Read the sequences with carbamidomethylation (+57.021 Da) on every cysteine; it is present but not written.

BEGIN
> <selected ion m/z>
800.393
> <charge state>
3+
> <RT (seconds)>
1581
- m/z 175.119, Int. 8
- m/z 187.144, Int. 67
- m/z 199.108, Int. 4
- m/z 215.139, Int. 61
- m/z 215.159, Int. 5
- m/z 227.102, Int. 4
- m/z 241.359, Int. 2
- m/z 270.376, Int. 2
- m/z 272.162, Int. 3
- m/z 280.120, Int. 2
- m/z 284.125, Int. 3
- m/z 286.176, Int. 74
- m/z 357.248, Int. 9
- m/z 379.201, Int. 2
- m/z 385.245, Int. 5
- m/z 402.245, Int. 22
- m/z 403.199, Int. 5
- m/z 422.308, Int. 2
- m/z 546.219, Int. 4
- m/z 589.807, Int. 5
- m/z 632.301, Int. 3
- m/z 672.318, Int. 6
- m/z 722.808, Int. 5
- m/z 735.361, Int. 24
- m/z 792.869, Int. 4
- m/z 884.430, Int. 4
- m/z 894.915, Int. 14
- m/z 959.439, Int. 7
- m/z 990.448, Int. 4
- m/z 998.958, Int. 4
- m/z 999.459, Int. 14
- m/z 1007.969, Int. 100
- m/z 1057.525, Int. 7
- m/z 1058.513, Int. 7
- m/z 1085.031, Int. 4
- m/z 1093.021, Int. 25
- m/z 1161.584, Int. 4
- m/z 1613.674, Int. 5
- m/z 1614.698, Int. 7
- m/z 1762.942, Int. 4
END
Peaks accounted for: 175.119 (y1 +R) | 402.245 (y3 +IN) | 735.361 (y11 2+) | 792.869 (y12 2+ +D) | 894.915 (y14 2+ +GF) | 959.439 (y15 2+ +E) | 1007.969 (y16 2+ +P) | 1093.021 (y18 2+ +AV) | 215.139 (b2 +TI) | 286.176 (b3 +A) | 385.245 (b4 +V) | 999.459 (b17 2+) | 884.430 (y7-NH3) | 998.958 (y16-H2O 2+) | 187.144 (a2) | 357.248 (a4) | 199.108 (internal PE-CO) | 227.102 (internal PE) | 284.125 (internal PEG) | 546.219 (internal PEGFD)
Call: TIAVPEGFDYELYNRNDINR
How sure: very likely, 90%
Other contenders: none
Modified residues: none
Calculated monoisotopic mass: 2398.1553 Da
Explained intensity: 85%
Bonds covered: 9 of 19
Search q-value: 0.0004
Source protein: UDP-arabinopyranose mutase 1 (RGP1, Q9SRT9)
Measured neutral mass: 2398.157 Da
Residues the ladder does not order: T1-I2, G7-F8, Y10-D17, I18-N19

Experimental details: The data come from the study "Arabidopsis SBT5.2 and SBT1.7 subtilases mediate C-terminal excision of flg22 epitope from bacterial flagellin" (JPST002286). Recorded for this sample: organism: Arabidopsis thaliana; strain: Columbia; material: native 2D gel piece of submerged culture medium; genotype: wild type; medium: B5 liquid medium with 1% sucrose; extract: in-gel Lys-C/trypsin digest. The sample was digested using trypsin. MS/MS on Q Exactive, fragmentation by HCD.